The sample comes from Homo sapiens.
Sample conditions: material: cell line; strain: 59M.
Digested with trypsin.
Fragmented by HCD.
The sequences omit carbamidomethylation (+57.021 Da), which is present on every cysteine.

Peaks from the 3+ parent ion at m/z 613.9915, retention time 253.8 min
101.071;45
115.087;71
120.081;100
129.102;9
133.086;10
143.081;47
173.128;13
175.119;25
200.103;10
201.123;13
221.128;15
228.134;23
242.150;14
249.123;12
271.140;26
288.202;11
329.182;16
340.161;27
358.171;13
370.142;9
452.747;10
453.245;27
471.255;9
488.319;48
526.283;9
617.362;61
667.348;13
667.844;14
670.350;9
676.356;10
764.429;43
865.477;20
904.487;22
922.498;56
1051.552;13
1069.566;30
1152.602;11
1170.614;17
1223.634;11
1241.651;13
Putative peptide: [Carbamyl]-VQSLQATFGTFESILR - 99%
Formula: C82H130N22O26
Theoretical neutral mass: 1838.9527 Da
Mass error: +0.0 ppm
Source protein: Cytoskeleton-associated protein 4 (CKAP4, Q07065)
Taxon: Homo sapiens
Neutral mass: 1838.953 Da
Order taken from the database: S13-I14
Assignments:
120.081	F immonium
115.087	a1
617.362	y5
922.498	y8
488.319	y4
143.081	b1
101.071	Q immonium
764.429	y6
1069.566	y9
453.245	b4-H2O
340.161	b3-H2O
271.140	b2
175.119	y1
904.487	y8-H2O
865.477	y7
1170.614	y10
329.182	internal QSL
221.128	internal TF-CO
242.150	internal LQ
358.171	b3
1051.552	y9-H2O
201.123	internal SL
173.128	internal SL-CO
1241.651	y11
249.123	internal TF
1223.634	y11-H2O
288.202	y2
1152.602	y10-H2O
676.356	y12-H2O^2
452.747	y8-H2O^2
200.103	internal QA
670.350	b6
526.283	y9-H2O^2
471.255	b4